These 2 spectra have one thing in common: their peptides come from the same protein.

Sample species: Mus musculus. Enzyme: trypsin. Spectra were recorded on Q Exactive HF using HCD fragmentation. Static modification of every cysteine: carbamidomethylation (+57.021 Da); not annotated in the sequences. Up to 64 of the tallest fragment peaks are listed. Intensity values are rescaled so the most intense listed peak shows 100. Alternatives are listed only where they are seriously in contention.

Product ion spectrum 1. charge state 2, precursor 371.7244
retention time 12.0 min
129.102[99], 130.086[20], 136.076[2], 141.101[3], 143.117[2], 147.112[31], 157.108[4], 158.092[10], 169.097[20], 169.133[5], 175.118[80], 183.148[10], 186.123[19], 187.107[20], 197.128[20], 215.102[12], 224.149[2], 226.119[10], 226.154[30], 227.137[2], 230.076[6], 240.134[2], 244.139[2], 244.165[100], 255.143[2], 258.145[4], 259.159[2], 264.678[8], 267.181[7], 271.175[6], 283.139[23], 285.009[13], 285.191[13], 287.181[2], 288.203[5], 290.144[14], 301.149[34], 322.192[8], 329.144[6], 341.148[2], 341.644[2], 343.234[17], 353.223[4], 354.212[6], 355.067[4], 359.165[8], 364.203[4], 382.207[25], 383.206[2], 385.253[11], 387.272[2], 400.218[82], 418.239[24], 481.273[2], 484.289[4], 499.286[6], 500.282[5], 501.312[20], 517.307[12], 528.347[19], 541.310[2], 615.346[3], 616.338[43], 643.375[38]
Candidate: VDGKVPK
How sure: firm
Also possible: none in contention
Identified fragments: {"147.112": "y1", "244.165": "y2", "343.234": "y3", "528.347": "y5", "264.678": "y5^2", "643.375": "y6", "322.192": "y6^2", "215.102": "b2", "400.218": "b4", "499.286": "b5", "129.102": "y1-H2O", "130.086": "y1-NH3", "226.154": "y2-H2O", "227.137": "y2-NH3", "382.207": "b4-H2O", "481.273": "b5-H2O", "187.107": "a2", "285.191": "GKV internal", "301.149": "DGK internal"}

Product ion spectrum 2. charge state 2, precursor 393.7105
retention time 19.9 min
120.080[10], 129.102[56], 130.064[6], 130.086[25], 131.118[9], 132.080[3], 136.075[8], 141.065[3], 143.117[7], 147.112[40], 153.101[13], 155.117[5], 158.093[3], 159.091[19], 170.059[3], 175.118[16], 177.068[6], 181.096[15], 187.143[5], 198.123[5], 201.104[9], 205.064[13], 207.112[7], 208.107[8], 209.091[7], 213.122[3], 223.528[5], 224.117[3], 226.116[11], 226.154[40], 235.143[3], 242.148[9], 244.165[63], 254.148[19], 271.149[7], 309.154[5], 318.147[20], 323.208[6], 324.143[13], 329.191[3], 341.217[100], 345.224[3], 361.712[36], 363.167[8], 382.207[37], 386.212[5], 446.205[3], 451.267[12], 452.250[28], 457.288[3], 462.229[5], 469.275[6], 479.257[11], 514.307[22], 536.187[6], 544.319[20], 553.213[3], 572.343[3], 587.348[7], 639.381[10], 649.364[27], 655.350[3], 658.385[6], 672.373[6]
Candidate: M(+15.99)GIQPPK
How sure: firm
Also possible: none in contention
Identified fragments: {"147.112": "y1", "244.165": "y2", "341.217": "y3", "469.275": "y4", "235.143": "y4^2", "639.381": "y6", "205.064": "b2", "318.147": "b3", "446.205": "b4", "129.102": "y1-H2O", "130.086": "y1-NH3", "226.154": "y2-H2O", "323.208": "y3-H2O", "451.267": "y4-H2O", "452.250": "y4-NH3", "141.065": "b2-CH4SO", "254.148": "b3-CH4SO", "382.207": "b4-CH4SO", "479.257": "b5-CH4SO", "177.068": "a2", "361.712": "precursor-CH4SO^2"}

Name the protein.
ATPase family gene 2 protein homolog A (Afg2a, Q3UMC0).

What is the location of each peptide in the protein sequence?
VDGKVPK (54-60), MGIQPPK (656-662).

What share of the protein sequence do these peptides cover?
Covered: 14 of 893 residues = 2%.